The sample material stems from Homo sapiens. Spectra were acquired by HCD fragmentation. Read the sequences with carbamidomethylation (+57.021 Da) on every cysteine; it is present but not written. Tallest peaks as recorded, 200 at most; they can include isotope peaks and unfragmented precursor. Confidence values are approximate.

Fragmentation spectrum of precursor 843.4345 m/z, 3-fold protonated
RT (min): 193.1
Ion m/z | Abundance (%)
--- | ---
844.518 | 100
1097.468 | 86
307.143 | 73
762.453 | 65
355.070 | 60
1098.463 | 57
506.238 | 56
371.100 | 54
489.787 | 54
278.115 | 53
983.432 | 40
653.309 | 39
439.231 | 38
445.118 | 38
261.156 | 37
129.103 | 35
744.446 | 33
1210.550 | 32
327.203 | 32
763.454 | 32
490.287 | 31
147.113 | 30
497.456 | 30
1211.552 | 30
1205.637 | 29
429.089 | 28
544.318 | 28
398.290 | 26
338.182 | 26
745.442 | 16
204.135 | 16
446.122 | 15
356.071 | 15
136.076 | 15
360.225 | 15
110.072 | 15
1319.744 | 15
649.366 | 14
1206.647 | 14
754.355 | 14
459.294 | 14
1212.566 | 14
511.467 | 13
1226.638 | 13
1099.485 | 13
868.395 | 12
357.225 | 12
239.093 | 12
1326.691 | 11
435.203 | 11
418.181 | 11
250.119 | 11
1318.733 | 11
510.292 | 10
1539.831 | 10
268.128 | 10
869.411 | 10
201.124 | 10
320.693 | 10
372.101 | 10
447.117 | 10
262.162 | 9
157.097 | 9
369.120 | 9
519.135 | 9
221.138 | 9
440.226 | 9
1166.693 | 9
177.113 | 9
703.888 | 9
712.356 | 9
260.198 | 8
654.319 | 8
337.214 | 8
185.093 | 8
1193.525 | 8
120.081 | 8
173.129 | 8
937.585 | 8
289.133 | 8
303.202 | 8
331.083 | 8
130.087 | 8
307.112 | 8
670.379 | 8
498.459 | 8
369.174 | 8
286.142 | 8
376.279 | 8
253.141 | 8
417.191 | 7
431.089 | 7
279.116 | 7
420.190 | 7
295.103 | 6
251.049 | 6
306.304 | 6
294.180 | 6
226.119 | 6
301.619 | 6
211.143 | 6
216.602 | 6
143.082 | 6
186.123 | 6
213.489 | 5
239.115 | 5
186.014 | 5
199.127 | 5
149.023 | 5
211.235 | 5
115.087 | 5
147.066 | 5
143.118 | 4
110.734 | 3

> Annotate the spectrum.
ion	m/z
y9	1097.468
y2	307.143
b7	762.453
y9 iso1	1098.463
y4	506.238
y8	983.432
y5	653.309
b4	439.231
y1-18	129.103
b7-18	744.446
y10	1210.550
b7 iso1	763.454
y1	147.113
y10 iso1	1211.552
b12	1205.637
b3	338.182
imm H	110.072
b13 iso1	1319.744
b6	649.366
b12 iso1	1206.647
y6	754.355
y7	868.395
y3	435.203
y3-17	418.181
b13	1318.733
int(PST-18)	268.128
b2	201.124
int(PS-28)	157.097
int(PS)	185.093
y10-17	1193.525
imm F	120.081
a2	173.129
y2-18	289.133
y1-17	130.087
y6-17^2	369.174
int(PST)	286.142
y3-18	417.191
int(PL)	211.143
int(HT)	239.115

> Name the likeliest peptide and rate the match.
  TVHTPLLPSTTGLLNDNTFAQCK, very strong, 99%

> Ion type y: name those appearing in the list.
y1, y2, y3, y4, y5, y6, y7, y8, y9 and y10.

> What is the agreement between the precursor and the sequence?
Calculation gives m/z 843.4320, hence an error of +3.0 ppm.

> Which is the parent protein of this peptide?
D-3-phosphoglycerate dehydrogenase (PHGDH, O43175), residues 204 to 226.